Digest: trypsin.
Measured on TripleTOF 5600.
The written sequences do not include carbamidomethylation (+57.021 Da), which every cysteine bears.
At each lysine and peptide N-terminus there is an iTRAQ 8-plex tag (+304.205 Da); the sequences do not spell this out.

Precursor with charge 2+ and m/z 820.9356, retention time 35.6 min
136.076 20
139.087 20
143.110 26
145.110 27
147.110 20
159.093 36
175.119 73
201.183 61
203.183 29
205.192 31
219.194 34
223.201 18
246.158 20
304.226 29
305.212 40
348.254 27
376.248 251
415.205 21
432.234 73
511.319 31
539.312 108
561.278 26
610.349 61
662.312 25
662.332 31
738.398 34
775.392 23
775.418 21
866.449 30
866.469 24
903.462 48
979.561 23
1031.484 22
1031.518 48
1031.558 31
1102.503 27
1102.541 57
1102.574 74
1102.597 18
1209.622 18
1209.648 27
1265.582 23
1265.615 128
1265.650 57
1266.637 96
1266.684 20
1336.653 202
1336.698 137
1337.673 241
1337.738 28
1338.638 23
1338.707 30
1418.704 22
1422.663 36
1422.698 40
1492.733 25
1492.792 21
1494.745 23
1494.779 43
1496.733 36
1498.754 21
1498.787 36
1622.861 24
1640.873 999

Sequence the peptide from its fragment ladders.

The neutral mass is 1639.857 Da for the 2+ precursor at m/z 820.9356.

y ions: C-terminus first, starting mass water plus a proton (19.018):
y1 175.119: +156.101 = R
y2 246.158: +71.039 = A
y3 432.234: +186.076 = W
y4 561.278: +129.044 = E
y5 662.332: +101.054 = T
y6 775.418: +113.086 = L/I
y7 903.462: +128.044 = Q
y8 1031.518: +128.056 = Q
y9 1102.574: +71.056 = A
Final y -> MH+: 538.29 = a gap that fits A + Y, or F + S, or M(+15.99) + S, after taking off the terminal +304.21 (order open)

Beginning at a proton (1.007), read the b ions from the N-terminus:
b1 376.248: +375.241 = A with the terminal +304.21
b2 539.312: +163.064 = Y
b3 610.349: +71.037 = A
b4 738.398: +128.049 = Q
b5 866.469: +128.071 = Q
b6 979.561: +113.092 = L/I
b8 1209.648: +230.087 = a gap that fits E + T (order open)
What remains between the final b ion and the whole peptide (MH+, less water)? 413.21 = an open gap

The sequence assigned to this spectrum is AYAQQLTEWAR, and its computed mass is 1639.863 Da. The steps do not tell L from I, so the letters chosen there are not shown by the ladders.

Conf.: 99%
Annotated peaks: 1640.87 = prec+ | 376.25 = b1+ | 1265.62 = y10+ | 539.31 = b2+ | 1102.57 = y9+ | 175.12 = y1+ | 432.23 = y3+ | 610.35 = b3+ | 1031.52 = y8+ | 903.46 = y7+ | 305.21 = cleaved tag | 159.09 = immonium W | 738.40 = b4+ | 662.33 = y5+ | 511.32 = a2+ | 348.25 = a1+ | 1209.65 = b8+ | 561.28 = y4+ | 866.47 = b5+ | 979.56 = b6+ | 775.42 = y6+ | 415.21 = y3-NH3+ | 136.08 = immonium Y | 246.16 = y2+